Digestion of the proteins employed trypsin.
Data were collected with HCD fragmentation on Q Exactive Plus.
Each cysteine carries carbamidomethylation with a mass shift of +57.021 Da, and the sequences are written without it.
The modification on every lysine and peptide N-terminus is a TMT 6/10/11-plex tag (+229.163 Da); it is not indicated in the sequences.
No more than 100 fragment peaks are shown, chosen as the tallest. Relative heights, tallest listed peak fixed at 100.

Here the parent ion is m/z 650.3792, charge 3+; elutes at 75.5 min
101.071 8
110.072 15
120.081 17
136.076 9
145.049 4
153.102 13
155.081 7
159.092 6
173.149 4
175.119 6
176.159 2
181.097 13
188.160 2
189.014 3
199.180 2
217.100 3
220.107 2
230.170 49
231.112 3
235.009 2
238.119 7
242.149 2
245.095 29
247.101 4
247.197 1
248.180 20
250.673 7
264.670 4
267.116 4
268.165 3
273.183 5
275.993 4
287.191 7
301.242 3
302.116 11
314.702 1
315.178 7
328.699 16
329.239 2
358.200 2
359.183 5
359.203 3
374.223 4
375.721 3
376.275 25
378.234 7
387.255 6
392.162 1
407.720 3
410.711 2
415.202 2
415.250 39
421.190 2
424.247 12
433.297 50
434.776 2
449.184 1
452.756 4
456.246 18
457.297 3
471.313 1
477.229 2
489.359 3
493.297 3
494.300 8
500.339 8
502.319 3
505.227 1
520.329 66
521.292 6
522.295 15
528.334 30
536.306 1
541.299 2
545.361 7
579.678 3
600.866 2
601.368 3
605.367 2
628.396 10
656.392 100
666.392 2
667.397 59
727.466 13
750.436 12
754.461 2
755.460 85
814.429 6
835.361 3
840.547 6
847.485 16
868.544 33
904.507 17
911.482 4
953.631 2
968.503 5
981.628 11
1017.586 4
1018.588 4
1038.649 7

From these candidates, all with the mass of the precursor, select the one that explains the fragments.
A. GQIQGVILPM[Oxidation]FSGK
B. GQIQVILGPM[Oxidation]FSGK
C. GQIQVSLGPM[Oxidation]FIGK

Which one? B, GQIQVILGPM[Oxidation]FSGK.

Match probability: 0.99
Peak identities: 656.392 is b4, 755.460 is b5, 520.329 is y3, 667.397 is y4, 433.297 is y2, 230.170 is cleaved tag, 415.250 is b2, 868.544 is b6, 528.334 is b3, 245.095 is int. PM[Oxidation], 376.275 is y1, 456.246 is y6^2, 120.081 is immonium F, 904.507 is y7-CH4SO, 847.485 is y6-CH4SO, 727.466 is a5, 424.247 is y6-CH4SO^2, 750.436 is y5-CH4SO, 981.628 is b7, 302.116 is int. GPM[Oxidation], 628.396 is a4, 500.339 is a3, 101.071 is immonium Q, 287.191 is b1, 155.081 is int. GP, 1038.649 is b8, 840.547 is a6, 387.255 is a2, 814.429 is y5, 968.503 is y7, 1018.588 is y8-CH4SO iso1, 911.482 is y6, 1017.586 is y8-CH4SO, 268.165 is int. LGP, 375.721 is y5-CH4SO^2, 217.100 is int. PM[Oxidation]-CO, 502.319 is y3-H2O, 407.720 is y5^2, 415.202 is int. LGPM[Oxidation], 953.631 is a7, 242.149 is int. QI, 541.299 is y8^2, 392.162 is int. PM[Oxidation]F, 449.184 is int. GPM[Oxidation]F